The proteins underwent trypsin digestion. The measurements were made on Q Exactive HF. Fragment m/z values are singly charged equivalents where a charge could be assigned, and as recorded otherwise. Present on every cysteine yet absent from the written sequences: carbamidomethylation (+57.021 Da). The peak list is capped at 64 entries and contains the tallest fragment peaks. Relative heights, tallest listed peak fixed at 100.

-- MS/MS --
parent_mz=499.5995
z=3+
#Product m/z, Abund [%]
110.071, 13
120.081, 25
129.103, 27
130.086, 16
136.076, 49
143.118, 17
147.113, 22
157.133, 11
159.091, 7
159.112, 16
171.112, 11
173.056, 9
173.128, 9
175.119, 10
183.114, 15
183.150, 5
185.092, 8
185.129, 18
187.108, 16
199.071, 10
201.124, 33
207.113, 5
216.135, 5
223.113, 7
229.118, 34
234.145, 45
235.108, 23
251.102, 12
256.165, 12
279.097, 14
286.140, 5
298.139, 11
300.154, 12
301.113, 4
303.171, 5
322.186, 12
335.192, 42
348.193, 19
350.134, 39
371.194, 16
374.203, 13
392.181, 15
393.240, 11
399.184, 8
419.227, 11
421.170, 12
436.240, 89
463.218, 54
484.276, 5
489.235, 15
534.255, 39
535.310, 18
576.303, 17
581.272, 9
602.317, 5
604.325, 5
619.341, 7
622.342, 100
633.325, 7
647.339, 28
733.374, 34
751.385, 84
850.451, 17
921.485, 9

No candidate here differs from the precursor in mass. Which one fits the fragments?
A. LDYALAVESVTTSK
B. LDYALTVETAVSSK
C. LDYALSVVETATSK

Option A. Matched b and y ions per candidate: 14 for A, 7 for B and 8 for C.

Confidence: 99%
Fragment assignments: 129.103 is y1-H2O, 130.086 is y1-NH3, 136.076 is Imm-Y, 143.118 is internal AV-CO, 147.113 is y1, 157.133 is internal AL-CO, 159.112 is internal SV-CO, 171.112 is internal AV, 185.129 is internal AL, 187.108 is internal SV, 201.124 is a2, 207.113 is internal YA-CO, 216.135 is y2-H2O, 229.118 is b2, 234.145 is y2, 235.108 is internal YA, 251.102 is internal DY-CO, 256.165 is internal ALA, 279.097 is internal DY, 300.154 is internal AVE, 335.192 is y3, 348.193 is internal YAL, 350.134 is internal DYA, 392.181 is b3, 419.227 is internal YALA, 436.240 is y4, 463.218 is b4, 535.310 is y5, 576.303 is b5, 604.325 is y6-H2O, 619.341 is a6, 622.342 is y6, 647.339 is b6, 733.374 is y7-H2O, 751.385 is y7, 850.451 is y8, 921.485 is y9